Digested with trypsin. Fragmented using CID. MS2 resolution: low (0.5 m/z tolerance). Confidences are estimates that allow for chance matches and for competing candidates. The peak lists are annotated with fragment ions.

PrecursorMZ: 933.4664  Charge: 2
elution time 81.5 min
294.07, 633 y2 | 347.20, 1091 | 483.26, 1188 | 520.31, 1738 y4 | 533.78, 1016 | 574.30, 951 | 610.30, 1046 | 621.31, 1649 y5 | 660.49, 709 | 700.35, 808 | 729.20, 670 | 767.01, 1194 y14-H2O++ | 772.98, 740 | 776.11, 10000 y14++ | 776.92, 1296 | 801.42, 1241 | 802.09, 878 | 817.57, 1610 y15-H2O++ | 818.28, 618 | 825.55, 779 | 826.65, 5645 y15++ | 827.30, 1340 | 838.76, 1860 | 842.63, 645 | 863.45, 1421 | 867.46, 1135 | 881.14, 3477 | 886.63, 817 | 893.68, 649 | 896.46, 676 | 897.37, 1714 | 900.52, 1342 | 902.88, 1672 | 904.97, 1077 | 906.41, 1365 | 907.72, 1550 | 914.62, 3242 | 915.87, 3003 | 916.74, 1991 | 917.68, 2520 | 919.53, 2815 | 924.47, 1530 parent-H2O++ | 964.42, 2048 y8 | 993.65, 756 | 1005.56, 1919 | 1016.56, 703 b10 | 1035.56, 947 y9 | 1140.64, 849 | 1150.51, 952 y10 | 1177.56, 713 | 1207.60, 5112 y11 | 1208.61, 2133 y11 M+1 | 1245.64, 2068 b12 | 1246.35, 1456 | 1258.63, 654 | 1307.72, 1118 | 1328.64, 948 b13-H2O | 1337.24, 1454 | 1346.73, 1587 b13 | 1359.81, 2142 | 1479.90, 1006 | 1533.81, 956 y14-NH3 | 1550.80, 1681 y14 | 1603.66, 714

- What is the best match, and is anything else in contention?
  TLTPFVGDANTQTPEFK
Match confidence: very high
Lower-ranked matches: -

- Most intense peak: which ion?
  m/z 776.11 is assigned as y14++, that is, the last 14 residues (PFVGDANTQTPEFK), charge 2+.

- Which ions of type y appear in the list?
  y2, y4, y5, y8, y9, y10, y11, y14 and y15.

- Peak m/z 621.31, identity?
  The peak at m/z 621.31 is the ion y5, which here means the last 5 residues (TPEFK), charge 1+.